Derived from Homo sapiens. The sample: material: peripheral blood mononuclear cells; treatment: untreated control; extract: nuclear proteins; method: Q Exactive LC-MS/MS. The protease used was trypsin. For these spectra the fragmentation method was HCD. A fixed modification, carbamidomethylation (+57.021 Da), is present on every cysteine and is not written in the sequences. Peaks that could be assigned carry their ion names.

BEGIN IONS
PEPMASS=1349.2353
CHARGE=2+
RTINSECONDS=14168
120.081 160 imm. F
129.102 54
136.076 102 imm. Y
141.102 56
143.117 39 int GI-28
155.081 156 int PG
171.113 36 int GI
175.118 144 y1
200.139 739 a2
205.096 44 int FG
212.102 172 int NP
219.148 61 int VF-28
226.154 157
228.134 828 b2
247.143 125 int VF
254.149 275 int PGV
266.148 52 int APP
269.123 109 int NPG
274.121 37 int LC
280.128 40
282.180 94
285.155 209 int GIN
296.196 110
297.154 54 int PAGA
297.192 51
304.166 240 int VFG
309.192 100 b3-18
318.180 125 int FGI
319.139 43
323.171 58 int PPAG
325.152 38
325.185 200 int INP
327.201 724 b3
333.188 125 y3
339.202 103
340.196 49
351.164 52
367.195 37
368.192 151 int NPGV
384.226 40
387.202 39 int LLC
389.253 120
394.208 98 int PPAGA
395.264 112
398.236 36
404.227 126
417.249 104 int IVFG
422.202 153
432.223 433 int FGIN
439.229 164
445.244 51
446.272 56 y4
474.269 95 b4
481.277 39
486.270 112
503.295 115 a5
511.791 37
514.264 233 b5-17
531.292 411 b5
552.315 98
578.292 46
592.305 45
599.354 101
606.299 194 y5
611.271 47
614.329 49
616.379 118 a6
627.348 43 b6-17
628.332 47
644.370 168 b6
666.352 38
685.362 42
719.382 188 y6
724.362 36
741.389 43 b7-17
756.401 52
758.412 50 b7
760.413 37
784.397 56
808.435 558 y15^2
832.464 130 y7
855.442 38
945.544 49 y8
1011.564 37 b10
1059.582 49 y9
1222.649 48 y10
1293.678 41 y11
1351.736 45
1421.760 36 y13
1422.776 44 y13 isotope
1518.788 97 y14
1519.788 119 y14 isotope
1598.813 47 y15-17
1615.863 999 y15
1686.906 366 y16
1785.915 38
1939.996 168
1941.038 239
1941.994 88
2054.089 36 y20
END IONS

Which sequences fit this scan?
NIVFGINPGVAPPAGAYNLLLCLASR, probability 99%

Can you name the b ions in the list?
b2, b3, b4, b5, b6, b7 and b10.